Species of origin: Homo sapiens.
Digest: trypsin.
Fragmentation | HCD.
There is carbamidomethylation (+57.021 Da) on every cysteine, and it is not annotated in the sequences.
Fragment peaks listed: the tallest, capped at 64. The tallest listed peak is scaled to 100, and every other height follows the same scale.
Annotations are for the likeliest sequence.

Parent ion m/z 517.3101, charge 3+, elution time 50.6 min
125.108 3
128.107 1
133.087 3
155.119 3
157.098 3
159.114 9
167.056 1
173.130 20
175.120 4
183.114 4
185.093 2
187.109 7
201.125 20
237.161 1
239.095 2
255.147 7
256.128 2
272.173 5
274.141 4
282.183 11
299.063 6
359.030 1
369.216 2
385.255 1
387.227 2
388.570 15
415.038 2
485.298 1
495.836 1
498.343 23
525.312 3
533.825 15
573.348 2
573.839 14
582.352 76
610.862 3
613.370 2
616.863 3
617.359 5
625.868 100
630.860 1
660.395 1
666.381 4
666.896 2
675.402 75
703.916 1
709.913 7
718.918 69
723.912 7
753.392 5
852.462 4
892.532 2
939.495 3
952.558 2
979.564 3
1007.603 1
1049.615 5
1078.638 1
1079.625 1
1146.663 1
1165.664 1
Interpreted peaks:
ion	m/z
internal SP-CO	157.098
internal SV-CO	159.114
a2	173.130
y1	175.120
b2-H2O	183.114
internal SP	185.093
internal SV	187.109
b2	201.125
y2-NH3	255.147
y2	272.173
internal SVS	274.141
b3-H2O	282.183
b4-H2O	369.216
y3	385.255
b4	387.227
y8^2	485.298
y4	498.343
y9-NH3^2	525.312
y9^2	533.825
y10-H2O^2	573.348
y10-NH3^2	573.839
y10^2	582.352
y5	613.370
y11-H2O^2	616.863
y11-NH3^2	617.359
y11^2	625.868
y12-NH3^2	666.896
y12^2	675.402
y13-H2O^2	709.913
y13^2	718.918
y8-NH3	952.558
y9-NH3	1049.615
y10-NH3	1146.663
b11	1165.664
Candidates, best first:
- LSVSPPSLRDLLPR: high
Monoisotopic mass: 1548.8988 Da
Precursor error: +6.2 ppm
Share of listed intensity explained: 87%
Cleavages seen: 11 of 13
Protein: E3 ubiquitin-protein ligase CBL-C (CBLC, Q9ULV8)
Precursor neutral mass: 1548.908 Da